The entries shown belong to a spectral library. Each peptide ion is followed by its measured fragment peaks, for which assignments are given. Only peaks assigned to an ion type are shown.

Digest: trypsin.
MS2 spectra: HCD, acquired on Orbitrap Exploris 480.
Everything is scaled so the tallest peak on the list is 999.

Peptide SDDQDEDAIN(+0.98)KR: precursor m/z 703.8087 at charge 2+
101.071	77 [immonium Q]
175.073	119 [a2]
175.120	294 [y1]
203.067	333 [b2]
231.062	53 [internal DD]
244.095	241 [internal DQ]
300.084	51 [b3-H2O]
303.216	999 [y2]
318.095	283 [b3]
359.124	115 [internal DDQ]
414.717	60 [y7-H2O++]
418.242	314 [y3]
423.721	40 [y7++]
428.144	46 [b4-H2O]
446.154	125 [b4]
481.238	65 [y8++]
531.328	155 [y4]
536.261	162 [y9-H2O++]
536.753	476 [y9-NH3++]
543.171	76 [b5-H2O]
544.155	66 [b5-NH3]
545.265	176 [y9++]
561.183	195 [b5]
593.772	86 [y10-H2O++]
602.366	483 [y5]
602.779	590 [y10++]
651.777	46 [y11-NH3++]
660.296	148 [y11++]
672.209	41 [b6-H2O]
694.806	195 [parent-H2O++]
695.299	285 [parent-NH3++]
699.382	46 [y6-H2O]
717.393	489 [y6]
805.245	76 [b7]
828.425	105 [y7-H2O]
846.436	578 [y7]
876.286	72 [b8]
943.448	103 [y8-H2O]
961.464	962 [y8]
1072.493	109 [y9-NH3]
1089.527	118 [y9]
1104.395	36 [b10]
1204.543	141 [y10]
Probability correct: 99%

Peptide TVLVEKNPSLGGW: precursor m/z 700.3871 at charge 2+
159.092	198 [immonium W]
173.129	999 [a2]
185.165	189 [internal VL-CO]
201.124	935 [b2]
205.097	472 [y1]
213.160	136 [internal VL]
258.146	54 [internal EK]
262.119	324 [y2]
314.208	533 [b3]
319.141	188 [y3]
385.283	44 [a4]
412.221	35 [internal NPSL]
413.279	86 [b4]
432.222	78 [y4]
542.319	47 [b5]
616.310	470 [y6]
730.353	128 [y7]
766.443	44 [b7-H2O]
784.458	153 [b7]
858.449	301 [y8]
881.511	142 [b8]
968.548	63 [b9]
987.490	663 [y9]
1081.630	99 [b10]
1086.560	499 [y10]
1138.650	47 [b11]
1195.672	52 [b12]
1199.644	574 [y11]
Probability correct: 99%